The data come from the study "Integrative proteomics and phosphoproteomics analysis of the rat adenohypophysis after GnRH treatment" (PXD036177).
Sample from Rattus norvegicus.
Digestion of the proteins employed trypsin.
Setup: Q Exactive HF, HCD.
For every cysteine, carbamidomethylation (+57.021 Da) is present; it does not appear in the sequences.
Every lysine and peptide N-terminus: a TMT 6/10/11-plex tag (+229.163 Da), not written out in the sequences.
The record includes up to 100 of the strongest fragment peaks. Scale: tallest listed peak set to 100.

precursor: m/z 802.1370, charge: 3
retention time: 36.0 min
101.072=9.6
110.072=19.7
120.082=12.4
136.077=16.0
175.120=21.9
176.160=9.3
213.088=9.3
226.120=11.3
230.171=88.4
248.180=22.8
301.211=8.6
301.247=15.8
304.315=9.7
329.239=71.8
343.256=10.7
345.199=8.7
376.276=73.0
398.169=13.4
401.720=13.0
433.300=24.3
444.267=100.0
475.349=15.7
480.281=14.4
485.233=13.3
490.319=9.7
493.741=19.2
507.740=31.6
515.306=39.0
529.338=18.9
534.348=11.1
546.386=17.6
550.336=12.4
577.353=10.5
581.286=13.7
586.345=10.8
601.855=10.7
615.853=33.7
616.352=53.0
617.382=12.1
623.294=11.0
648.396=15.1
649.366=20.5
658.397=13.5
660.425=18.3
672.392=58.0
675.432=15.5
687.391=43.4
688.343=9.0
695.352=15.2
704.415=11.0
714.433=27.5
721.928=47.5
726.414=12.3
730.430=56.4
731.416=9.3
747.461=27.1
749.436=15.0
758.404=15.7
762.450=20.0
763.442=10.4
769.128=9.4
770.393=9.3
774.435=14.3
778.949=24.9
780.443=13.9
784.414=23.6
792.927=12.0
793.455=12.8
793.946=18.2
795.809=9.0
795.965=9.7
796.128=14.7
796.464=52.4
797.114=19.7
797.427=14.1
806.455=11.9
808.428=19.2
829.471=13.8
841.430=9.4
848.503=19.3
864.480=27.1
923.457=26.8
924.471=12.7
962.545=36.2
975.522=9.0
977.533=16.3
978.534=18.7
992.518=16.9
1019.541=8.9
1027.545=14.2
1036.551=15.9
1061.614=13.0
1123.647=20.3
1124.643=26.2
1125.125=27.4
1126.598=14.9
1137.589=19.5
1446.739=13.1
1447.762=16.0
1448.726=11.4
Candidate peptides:
1) DVKPSNMLVNTSGQVK (very high)
Explained intensity: 36%
Cleavages seen: 11 of 15
Taxon: Rattus norvegicus
What each peak is: 376.276: y1 +K; 475.349: y2 +V; 660.425: y4 +GQ; 747.461: y5 +S; 848.503: y6 +T; 962.545: y7 +N; 1061.614: y8 +V; 345.199: b1 +D; 444.267: b2 +V; 550.336: b6++; 615.853: b7++ +M; 672.392: b8++ +L; 721.928: b9++ +V; 778.949: b10++ +N; 829.471: b11++ +T; 730.430: y5-NH3; 864.480: b12-NH3++; 796.128: p-H2O+++; 796.464: p-NH3+++; 101.072: imm. Q; 230.171: cleaved tag